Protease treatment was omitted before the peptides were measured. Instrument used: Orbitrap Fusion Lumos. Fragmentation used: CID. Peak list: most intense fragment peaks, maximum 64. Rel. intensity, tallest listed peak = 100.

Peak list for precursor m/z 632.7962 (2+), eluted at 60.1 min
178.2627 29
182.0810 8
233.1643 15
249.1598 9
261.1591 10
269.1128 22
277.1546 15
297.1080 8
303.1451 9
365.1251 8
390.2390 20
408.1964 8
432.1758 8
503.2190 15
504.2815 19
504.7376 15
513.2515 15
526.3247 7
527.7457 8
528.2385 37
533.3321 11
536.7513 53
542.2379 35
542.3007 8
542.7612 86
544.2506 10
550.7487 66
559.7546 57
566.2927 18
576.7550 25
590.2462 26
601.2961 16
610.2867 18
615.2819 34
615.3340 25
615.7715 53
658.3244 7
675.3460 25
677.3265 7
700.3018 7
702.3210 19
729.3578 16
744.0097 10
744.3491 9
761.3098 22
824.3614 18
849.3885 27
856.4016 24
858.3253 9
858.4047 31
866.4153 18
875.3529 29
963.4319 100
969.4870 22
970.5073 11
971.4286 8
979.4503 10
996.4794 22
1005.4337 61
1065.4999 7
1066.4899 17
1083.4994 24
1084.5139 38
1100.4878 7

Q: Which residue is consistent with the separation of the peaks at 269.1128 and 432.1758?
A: The separation is 163.0630, consistent with tyrosine (Y) at residue mass 163.0633.

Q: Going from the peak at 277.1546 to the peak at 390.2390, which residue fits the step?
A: Here the gap is 113.0844, a match for leucine or isoleucine (L/I) with its residue mass of 113.0841.

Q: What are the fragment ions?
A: 182.0810 -> y1 | 249.1598 -> a2 | 269.1128 -> y2 | 277.1546 -> b2 | 390.2390 -> b3 | 432.1758 -> y3 | 504.2815 -> b4 | 590.2462 -> y5 | 658.3244 -> b6-17 | 675.3460 -> b6 | 761.3098 -> y7 | 858.3253 -> y8-17 | 875.3529 -> y8 | 979.4503 -> b9-17 | 996.4794 -> b9 | 1065.4999 -> b10-18 | 1066.4899 -> b10-17

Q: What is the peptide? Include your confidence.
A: LYINGNGTYSY (very high, 99%)

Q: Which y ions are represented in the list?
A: y1, y2, y3, y5, y7 and y8.

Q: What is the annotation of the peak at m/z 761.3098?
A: You are looking at y7 at m/z 761.3098, which corresponds to the last 7 residues (GNGTYSY), charge 1+.

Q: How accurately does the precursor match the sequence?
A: A theoretical m/z of 632.7959 puts the error at +0.5 ppm.

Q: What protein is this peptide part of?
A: Nucleolar protein 4 (NOL4, O94818), residues 545 to 555.